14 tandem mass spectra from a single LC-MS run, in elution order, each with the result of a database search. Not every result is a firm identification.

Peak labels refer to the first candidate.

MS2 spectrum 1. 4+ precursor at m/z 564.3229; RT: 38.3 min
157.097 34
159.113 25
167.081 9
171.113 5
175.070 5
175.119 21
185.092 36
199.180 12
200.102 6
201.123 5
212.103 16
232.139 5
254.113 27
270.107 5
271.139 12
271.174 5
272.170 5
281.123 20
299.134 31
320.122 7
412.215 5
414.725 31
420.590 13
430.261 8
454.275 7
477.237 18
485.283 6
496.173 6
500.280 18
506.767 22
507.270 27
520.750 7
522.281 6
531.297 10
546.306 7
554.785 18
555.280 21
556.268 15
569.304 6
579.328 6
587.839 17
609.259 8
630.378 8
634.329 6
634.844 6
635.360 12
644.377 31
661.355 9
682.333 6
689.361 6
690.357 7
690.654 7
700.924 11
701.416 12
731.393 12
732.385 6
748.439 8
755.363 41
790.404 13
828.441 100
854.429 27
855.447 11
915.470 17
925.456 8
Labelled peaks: {"454.275": "y4", "569.304": "y5 +D", "755.363": "y7 +GE", "854.429": "y8 +V", "635.360": "b5", "748.439": "b6 +I", "587.839": "b10²⁺", "644.377": "b11²⁺ +L", "700.924": "b12²⁺ +L", "430.261": "b7-NH3²⁺", "579.328": "b10-NH3²⁺", "199.180": "a2"}
Top hit: IIHRDIKPSNLLVGEDGHIK (90%)
PTMs: none
Error: +1.4 ppm
Cleavages seen: 8 of 19
Protein match: Calcium/calmodulin-dependent protein kinase kinase 2 (CAMKK2, Q96RR4)
Protein's organism: Homo sapiens

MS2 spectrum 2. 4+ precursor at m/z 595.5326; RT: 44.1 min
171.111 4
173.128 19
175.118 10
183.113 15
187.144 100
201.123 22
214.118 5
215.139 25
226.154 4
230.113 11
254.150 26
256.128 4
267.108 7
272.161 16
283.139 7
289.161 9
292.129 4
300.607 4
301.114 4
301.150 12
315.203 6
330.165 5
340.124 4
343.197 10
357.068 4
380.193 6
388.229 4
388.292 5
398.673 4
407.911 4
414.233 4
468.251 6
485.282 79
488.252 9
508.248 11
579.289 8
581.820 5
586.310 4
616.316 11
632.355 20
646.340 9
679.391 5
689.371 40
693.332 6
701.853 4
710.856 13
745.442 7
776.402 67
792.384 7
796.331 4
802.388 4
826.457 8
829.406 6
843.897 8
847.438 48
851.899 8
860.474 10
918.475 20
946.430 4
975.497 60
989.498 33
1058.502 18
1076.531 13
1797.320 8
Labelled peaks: {"581.820": "y10²⁺", "646.340": "y11²⁺ +E", "710.856": "y12²⁺ +E", "792.384": "y13²⁺ +Y", "843.897": "y14²⁺ +C", "267.108": "b2 +HE", "380.193": "b3 +L", "508.248": "b4 +Q", "579.289": "b5 +A", "693.332": "b6 +N", "796.331": "b7 +C", "398.673": "b7²⁺", "330.165": "y3-NH3", "272.161": "y5-H2O²⁺", "701.853": "y12-H2O²⁺"}
Top hit: HELQANCYEEVKDRCTLAEK (90%)
PTMs: none
Error: +0.8 ppm
Cleavages seen: 9 of 19
Protein match: Cofilin-1 (CFL1, P23528)
Protein's organism: Homo sapiens

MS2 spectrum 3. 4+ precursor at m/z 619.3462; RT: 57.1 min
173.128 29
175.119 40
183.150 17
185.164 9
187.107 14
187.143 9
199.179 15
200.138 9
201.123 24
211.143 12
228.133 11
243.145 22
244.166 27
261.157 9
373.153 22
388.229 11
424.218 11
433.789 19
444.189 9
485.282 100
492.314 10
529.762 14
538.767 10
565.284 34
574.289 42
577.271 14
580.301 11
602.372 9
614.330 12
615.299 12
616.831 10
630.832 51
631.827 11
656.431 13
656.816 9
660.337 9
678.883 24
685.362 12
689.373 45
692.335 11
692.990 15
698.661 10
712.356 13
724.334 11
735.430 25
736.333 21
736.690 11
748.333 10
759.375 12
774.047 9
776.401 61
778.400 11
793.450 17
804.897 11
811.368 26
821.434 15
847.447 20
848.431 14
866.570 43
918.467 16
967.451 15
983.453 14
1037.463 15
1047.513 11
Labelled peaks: {"244.166": "y2 +PK", "656.431": "y6", "866.570": "y8 +PL", "433.789": "y8²⁺", "918.467": "b9", "538.767": "b11²⁺ +AS", "574.289": "b12²⁺ +A", "630.832": "b13²⁺ +L", "712.356": "b14²⁺ +Y", "804.897": "b16²⁺ +GQ", "529.762": "b11-H2O²⁺", "565.284": "b12-H2O²⁺"}
Top hit: KSRPSSTSSASALYGQPLLLSVPK (90%)
PTMs: none
Error: +0.7 ppm
Cleavages seen: 8 of 23
Protein match: Ubiquitin carboxyl-terminal hydrolase 4 (USP4, Q13107)
Protein's organism: Homo sapiens

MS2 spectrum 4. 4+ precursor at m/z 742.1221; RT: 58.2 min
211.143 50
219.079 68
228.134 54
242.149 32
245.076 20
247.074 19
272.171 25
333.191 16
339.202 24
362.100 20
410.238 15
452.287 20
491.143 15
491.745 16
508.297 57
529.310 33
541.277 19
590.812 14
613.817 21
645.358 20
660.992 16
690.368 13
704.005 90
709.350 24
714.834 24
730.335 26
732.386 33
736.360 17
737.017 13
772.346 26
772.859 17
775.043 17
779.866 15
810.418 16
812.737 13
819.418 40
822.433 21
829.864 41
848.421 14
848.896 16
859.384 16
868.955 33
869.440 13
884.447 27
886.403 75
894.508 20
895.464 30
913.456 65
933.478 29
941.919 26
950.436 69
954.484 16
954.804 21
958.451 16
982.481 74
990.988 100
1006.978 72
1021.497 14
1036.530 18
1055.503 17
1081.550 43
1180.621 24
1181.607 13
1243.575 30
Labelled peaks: {"508.297": "y4", "645.358": "y5 +H", "732.386": "y6 +S", "982.481": "y8 +SY", "491.745": "y8²⁺", "1081.550": "y9 +V", "541.277": "y9²⁺", "1180.621": "y10 +V", "590.812": "y10²⁺", "775.043": "y20³⁺", "812.737": "y21³⁺ +L", "884.447": "y23³⁺ +SQ", "913.456": "y24³⁺ +S", "228.134": "b2 +NL"}
Top hit: NLSSQLQTGRDLEDEVVVSYSHPHVR (90%)
PTMs: none
Error: -3.3 ppm
Cleavages seen: 10 of 25
Protein match: Midasin (MDN1, Q9NU22)
Protein's organism: Homo sapiens
Further peaks fit a co-eluting peptide: DMDEVEEKSKDVINFTAEK (3+, m/z 743.02): b2 247.074, b3 362.100, b4 491.143, y6 709.350, y7 822.433, y9 1036.530

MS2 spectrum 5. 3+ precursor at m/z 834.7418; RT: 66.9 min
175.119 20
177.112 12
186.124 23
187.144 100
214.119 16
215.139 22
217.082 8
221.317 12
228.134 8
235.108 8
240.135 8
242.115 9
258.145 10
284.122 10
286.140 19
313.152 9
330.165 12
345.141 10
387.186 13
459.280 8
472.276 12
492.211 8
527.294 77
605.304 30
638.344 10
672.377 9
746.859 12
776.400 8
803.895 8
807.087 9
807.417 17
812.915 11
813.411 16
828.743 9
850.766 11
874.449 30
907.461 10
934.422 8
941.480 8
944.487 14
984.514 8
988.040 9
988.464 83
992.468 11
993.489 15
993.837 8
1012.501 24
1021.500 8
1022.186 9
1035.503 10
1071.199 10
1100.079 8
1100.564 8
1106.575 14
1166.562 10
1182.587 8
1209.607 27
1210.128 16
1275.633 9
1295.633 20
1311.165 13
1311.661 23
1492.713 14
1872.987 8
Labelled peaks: {"175.119": "y1 +R", "527.294": "y5", "1166.562": "y22²⁺", "242.115": "b3 +[Acetyl]-AGA", "313.152": "b4 +A", "988.464": "b19²⁺", "214.119": "a3", "828.743": "precursor-H2O³⁺", "345.141": "internal-AESG"}
Top hit: [Acetyl]-AGAAAESGRELWTFAGSRDPSAPR (60%)

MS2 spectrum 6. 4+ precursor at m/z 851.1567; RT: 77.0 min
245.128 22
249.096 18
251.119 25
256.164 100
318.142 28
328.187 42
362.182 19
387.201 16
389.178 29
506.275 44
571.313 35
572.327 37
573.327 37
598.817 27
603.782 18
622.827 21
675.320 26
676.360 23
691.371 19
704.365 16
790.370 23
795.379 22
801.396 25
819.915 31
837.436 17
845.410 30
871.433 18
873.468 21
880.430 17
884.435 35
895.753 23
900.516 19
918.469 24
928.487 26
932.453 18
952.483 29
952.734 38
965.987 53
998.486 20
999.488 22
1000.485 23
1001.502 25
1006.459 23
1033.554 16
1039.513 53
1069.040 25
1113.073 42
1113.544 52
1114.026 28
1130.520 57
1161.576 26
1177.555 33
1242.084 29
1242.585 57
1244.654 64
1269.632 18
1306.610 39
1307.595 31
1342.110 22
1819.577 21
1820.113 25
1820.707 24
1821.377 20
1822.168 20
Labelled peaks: {"598.817": "y11²⁺", "691.371": "y13²⁺ +GK", "819.915": "y15²⁺ +EQ", "884.435": "y16²⁺ +E", "965.987": "y17²⁺ +Y", "1039.513": "y18²⁺ +F", "1113.073": "y19²⁺ +F", "1177.555": "y20²⁺ +E", "1242.084": "y21²⁺ +E", "1306.610": "y22²⁺ +E", "1342.110": "y23²⁺ +A", "256.164": "b3 +AAL", "387.201": "b4 +M", "790.370": "b8", "1242.585": "y21²⁺ isotope"}
Top hit: AALMFANAEEEFFYEEQGKPEVLGGPDTRR (90%)
PTMs: none
Error: -1.7 ppm
Cleavages seen: 13 of 29

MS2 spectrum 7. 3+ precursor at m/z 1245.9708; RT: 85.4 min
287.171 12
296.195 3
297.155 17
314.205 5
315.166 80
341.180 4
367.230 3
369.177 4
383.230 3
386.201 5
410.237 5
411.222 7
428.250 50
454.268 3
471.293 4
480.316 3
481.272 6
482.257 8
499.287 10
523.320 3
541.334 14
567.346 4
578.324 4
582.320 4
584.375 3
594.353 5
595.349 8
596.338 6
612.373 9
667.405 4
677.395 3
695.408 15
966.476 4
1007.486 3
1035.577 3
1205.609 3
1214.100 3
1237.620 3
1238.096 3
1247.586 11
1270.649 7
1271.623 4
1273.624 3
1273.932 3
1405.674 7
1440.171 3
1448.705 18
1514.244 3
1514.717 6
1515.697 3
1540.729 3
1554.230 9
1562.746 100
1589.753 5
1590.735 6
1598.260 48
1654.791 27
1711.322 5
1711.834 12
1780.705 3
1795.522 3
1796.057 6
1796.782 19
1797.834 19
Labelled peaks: {"1270.649": "y10", "1007.486": "y17²⁺", "1448.705": "y26²⁺", "1514.244": "y27²⁺ +M", "315.166": "b3 +NSL", "428.250": "b4 +L", "541.334": "b5 +I", "612.373": "b6 +A", "1711.834": "y14-NH3", "1589.753": "y29-NH3²⁺", "297.155": "b3-H2O", "410.237": "b4-H2O", "411.222": "b4-NH3", "523.320": "b5-H2O", "594.353": "b6-H2O", "595.349": "b6-NH3", "287.171": "a3", "584.375": "a6", "296.195": "internal-SLL-H2O", "314.205": "internal-SLL"}
Top hit: NSLLIAPMPTASTAQILGNNESIEPYTSNIYTRR (60%)

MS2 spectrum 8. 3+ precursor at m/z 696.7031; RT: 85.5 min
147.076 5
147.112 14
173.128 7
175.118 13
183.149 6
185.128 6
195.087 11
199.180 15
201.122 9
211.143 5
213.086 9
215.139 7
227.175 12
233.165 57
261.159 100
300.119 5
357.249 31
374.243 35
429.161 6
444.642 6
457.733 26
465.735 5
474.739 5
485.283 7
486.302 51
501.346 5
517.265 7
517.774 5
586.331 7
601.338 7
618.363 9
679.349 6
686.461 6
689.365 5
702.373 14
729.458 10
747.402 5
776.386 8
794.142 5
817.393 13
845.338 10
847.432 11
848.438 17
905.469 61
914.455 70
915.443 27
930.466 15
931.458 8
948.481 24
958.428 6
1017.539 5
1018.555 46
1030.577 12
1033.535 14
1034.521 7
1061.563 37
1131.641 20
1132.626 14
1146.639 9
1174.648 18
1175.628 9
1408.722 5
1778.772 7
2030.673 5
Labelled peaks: {"175.118": "y1 +R", "486.302": "y4 +PLT", "601.338": "y5 +D", "702.373": "y6 +T", "817.393": "y7 +D", "914.455": "y8 +P", "457.733": "y8²⁺", "847.432": "b7", "948.481": "b8 +T", "474.739": "b8²⁺", "1061.563": "b9 +L", "1174.648": "b10 +L", "930.466": "b8-H2O", "931.458": "b8-NH3", "465.735": "b8-H2O²⁺", "429.161": "internal-PDTD"}
Top hit: DVLRESFTLLPDTDPLTR (99%)
PTMs: none
Error: -1.2 ppm
Cleavages seen: 9 of 17
Protein match: Junction-mediating and -regulatory protein (JMY, Q8N9B5)
Protein's organism: Homo sapiens
Further peaks fit a co-eluting peptide: LFILGTEGGFPLK (2+, m/z 696.40): y1 147.112, b2 261.159, y3 357.249, b3 374.243, y6 618.363, y7 747.402, y9 905.469, y10 1018.555, y11 1131.641

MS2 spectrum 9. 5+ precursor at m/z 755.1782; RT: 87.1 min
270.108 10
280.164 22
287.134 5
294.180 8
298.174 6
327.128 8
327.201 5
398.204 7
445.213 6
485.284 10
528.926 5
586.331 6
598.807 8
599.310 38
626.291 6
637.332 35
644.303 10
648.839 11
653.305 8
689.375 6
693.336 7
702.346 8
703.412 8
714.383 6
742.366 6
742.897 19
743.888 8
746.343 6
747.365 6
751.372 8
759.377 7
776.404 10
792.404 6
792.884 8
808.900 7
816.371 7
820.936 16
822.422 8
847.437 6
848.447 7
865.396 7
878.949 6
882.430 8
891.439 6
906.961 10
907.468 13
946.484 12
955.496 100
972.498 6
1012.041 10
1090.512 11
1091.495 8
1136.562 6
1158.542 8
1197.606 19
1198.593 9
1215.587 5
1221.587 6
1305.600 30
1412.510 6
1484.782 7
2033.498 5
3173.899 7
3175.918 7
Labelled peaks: {"294.180": "y2 +FK", "714.383": "y12²⁺", "1484.782": "y13 +G", "742.897": "y13²⁺", "820.936": "y15²⁺ +GV", "906.961": "y17²⁺ +GD", "955.496": "y18²⁺ +P", "637.332": "y18³⁺", "1012.041": "y19²⁺ +L", "287.134": "b3 +SQA", "1158.542": "b11", "1305.600": "b12 +F", "653.305": "b12²⁺", "751.372": "b14²⁺ +PV", "1221.587": "b24²⁺", "946.484": "y18-H2O²⁺", "270.108": "b3-NH3", "644.303": "b12-H2O²⁺", "742.366": "b14-H2O²⁺", "792.884": "b15-H2O²⁺", "280.164": "internal-PVT-H2O", "298.174": "internal-PVT", "327.128": "internal-PGDG", "445.213": "internal-PVTM[Oxidation]", "907.468": "y17²⁺ isotope"}
Top hit: SQAEDVRVEGSFPVTM[Oxidation]LPGDGVGPELMHAVKEVFK (90%)
PTMs: oxidation on M16
Error: -2.7 ppm
Cleavages seen: 12 of 34
Protein match: Isocitrate dehydrogenase [NAD] subunit beta, mitochondrial (IDH3B, O43837)
Protein's organism: Homo sapiens

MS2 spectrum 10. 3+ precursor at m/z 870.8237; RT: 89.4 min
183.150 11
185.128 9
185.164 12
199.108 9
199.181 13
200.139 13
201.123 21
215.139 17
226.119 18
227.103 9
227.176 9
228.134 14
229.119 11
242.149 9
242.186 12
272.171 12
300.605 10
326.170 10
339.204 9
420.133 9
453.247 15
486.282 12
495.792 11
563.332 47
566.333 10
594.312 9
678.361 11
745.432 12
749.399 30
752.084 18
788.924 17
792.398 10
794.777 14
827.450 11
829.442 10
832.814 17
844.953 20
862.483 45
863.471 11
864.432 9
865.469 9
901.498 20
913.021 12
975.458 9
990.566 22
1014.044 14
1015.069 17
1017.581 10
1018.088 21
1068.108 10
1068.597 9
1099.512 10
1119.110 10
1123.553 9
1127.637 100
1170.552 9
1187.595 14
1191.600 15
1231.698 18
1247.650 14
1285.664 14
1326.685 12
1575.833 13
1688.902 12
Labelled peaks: {"563.332": "y5", "678.361": "y6 +D", "749.399": "y7 +A", "862.483": "y8 +L", "990.566": "y9 +K", "495.792": "y9²⁺", "1231.698": "y12 +GAI", "1575.833": "y15 +NTE", "1688.902": "y16 +I", "901.498": "y17²⁺ +L", "1015.069": "y19²⁺ +NL", "1127.637": "y21²⁺ +PQ", "229.119": "b2 +DL", "1119.110": "y21-NH3²⁺", "339.204": "b3-H2O", "566.333": "b10-H2O²⁺", "201.123": "a2", "185.128": "internal-AI", "199.181": "internal-LL-CO", "200.139": "internal-NL-CO", "226.119": "internal-PQ", "227.176": "internal-LL", "228.134": "internal-NL", "242.149": "internal-GAI", "242.186": "internal-LK", "453.247": "internal-PQNL"}
Top hit: DLKPQNLLINTEGAIKLADFGLAR (99%)
PTMs: none
Error: -1.8 ppm
Cleavages seen: 12 of 23
Protein match: Cyclin-dependent kinase 2 (CDK2, P24941)
Protein's organism: Homo sapiens

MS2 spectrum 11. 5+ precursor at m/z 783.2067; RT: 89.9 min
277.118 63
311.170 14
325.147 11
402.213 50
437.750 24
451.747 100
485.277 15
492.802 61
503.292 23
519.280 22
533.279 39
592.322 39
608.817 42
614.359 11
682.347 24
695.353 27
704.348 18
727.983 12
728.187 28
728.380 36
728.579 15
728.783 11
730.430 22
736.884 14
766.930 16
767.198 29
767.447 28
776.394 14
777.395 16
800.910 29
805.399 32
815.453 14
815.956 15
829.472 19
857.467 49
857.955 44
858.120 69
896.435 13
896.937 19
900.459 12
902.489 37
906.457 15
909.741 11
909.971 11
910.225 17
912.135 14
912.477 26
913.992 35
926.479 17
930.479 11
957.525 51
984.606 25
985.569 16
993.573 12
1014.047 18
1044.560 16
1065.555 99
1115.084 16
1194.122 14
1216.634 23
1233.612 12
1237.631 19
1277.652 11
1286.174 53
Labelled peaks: {"984.606": "y8", "492.802": "y8²⁺", "614.359": "y10²⁺ +KD", "800.910": "y13²⁺ +EED", "857.467": "y14²⁺ +L", "913.992": "y15²⁺ +I", "957.525": "y16²⁺ +S", "1014.047": "y17²⁺ +L", "1065.555": "y18²⁺ +C", "1115.084": "y19²⁺ +V", "1194.122": "y21²⁺ +GT", "1237.631": "y22²⁺ +S", "1286.174": "y23²⁺ +P", "912.135": "y24³⁺ +Y", "277.118": "b2 +FE", "1277.652": "y23-NH3²⁺", "311.170": "internal-PNV", "592.322": "internal-PPLFH", "912.477": "y24³⁺ isotope"}
Top hit: FEPPLFHPNVYPSGTVCLSILEEDKDWRPAITIK (90%)
PTMs: none
Error: +0.1 ppm
Cleavages seen: 14 of 33
Protein match: SUMO-conjugating enzyme UBC9 (UBE2I, P63279)
Protein's organism: Homo sapiens

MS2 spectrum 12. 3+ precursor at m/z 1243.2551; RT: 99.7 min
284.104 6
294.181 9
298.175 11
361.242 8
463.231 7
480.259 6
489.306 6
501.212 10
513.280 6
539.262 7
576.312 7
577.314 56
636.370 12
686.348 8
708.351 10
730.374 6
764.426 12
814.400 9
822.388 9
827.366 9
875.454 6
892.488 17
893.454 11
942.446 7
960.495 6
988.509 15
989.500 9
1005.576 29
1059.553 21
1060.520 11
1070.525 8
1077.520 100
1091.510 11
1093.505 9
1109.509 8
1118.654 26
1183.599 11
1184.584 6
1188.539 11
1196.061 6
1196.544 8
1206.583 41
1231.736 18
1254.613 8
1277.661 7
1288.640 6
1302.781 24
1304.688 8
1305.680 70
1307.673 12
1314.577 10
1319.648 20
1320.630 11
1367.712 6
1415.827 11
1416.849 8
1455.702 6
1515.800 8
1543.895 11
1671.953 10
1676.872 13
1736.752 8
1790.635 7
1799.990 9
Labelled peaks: {"294.181": "y2 +FK", "480.259": "y3 +W", "577.314": "y4 +P", "708.351": "y5 +M", "822.388": "y6 +N", "1077.520": "y9 +PSA", "539.262": "y9²⁺", "1319.648": "y11 +LE", "576.312": "b5", "988.509": "b9", "1059.553": "b10 +A", "1305.680": "b12 +FV", "1515.800": "b14 +PI", "463.231": "y3-NH3", "1188.539": "y10-H2O", "1288.640": "b12-NH3", "1196.061": "b22-H2O²⁺", "1196.544": "b22-NH3²⁺", "298.175": "internal-PIS", "501.212": "internal-PSANM"}
Top hit: KIGYNPDTVAFVPISGW[Oxidation]NGDNM[Oxidation]LEPSANMPWFK (85%) / KIGYNPDTVAFVP[Oxidation]ISGWNGDNM[Oxidation]LEPSANMPWFK (5%)
PTMs: oxidation on W17 and oxidation on M22
Error: -1.4 ppm
Cleavages seen: 12 of 32
Further peaks fit a co-eluting peptide: AALSSQQQQQLALLLQQFQTLK (2+, m/z 1243.19): y3 361.242, y4 489.306, y5 636.370, b7 686.348, y6 764.426, b8 814.400, y7 892.488, y8 1005.576, b10 1070.525, y9 1118.654, b11 1183.599, y10 1231.736, y11 1302.781

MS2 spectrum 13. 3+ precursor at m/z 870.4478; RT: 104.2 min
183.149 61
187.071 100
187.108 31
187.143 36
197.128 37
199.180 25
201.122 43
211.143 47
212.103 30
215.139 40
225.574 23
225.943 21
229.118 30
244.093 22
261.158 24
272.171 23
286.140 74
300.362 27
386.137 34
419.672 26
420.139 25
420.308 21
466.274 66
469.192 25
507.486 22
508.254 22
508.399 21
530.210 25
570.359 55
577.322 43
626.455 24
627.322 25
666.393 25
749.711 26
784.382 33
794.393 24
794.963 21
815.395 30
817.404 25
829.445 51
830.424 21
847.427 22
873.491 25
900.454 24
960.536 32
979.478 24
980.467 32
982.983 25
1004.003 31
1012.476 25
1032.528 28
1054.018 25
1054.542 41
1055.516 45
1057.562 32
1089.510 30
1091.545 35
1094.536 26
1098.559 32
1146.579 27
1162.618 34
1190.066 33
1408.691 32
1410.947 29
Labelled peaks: {"1162.618": "y22²⁺", "187.071": "b2 +DA", "286.140": "b3 +V", "530.210": "b5 +ED", "982.983": "b19²⁺", "1032.528": "b20²⁺ +V", "1146.579": "b22²⁺ +LD", "1190.066": "b23²⁺ +S"}
Top hit: DAVEDLESVGKGAVHDVKDVLDSVL (90%)
PTMs: none
Error: -0.6 ppm
Cleavages seen: 7 of 24
Protein match: Dermcidin (DCD, P81605)
Protein's organism: Homo sapiens

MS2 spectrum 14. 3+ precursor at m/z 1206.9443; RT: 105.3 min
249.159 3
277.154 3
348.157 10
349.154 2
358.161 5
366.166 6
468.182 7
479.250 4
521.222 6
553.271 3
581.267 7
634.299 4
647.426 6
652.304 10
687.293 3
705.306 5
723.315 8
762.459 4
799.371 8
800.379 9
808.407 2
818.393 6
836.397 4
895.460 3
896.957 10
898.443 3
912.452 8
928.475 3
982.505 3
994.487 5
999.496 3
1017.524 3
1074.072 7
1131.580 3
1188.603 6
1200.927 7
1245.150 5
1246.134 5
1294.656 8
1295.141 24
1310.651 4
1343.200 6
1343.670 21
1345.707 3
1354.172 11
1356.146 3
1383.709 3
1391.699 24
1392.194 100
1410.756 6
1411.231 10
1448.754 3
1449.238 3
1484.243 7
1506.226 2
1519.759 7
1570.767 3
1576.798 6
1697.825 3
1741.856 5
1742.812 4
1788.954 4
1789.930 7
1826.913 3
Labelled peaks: {"896.957": "y17²⁺", "1017.524": "y20²⁺ +AAV", "1074.072": "y21²⁺ +I", "1131.580": "y22²⁺ +D", "1188.603": "y23²⁺ +N", "1245.150": "y24²⁺ +L", "1310.651": "y25²⁺ +M", "1354.172": "y26²⁺ +S", "1410.756": "y27²⁺ +L", "1484.243": "y28²⁺ +F", "1519.759": "y29²⁺ +A", "468.182": "b4", "581.267": "b5 +L", "652.304": "b6 +A", "799.371": "b7 +F", "912.452": "b8 +L", "999.496": "b9 +S", "1826.913": "b17", "634.299": "b6-H2O", "553.271": "a5", "1200.927": "precursor-H2O³⁺"}
Top hit: HSQDLAFLSMLNDIAAVPATAMPFRGYAVLGGER (90%)
PTMs: none
Error: -0.3 ppm
Cleavages seen: 12 of 33
Protein match: Fatty acid synthase (FASN, P49327)
Protein's organism: Homo sapiens

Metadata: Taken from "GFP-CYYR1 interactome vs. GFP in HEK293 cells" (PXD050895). The sample was obtained from Homo sapiens. Sample details: strain: HEK293; material: cell lysate; extract: GFP-Trap affinity pull-down. Enzyme: trypsin. The instrument in this experiment was Q Exactive HF-X; ions were fragmented by HCD.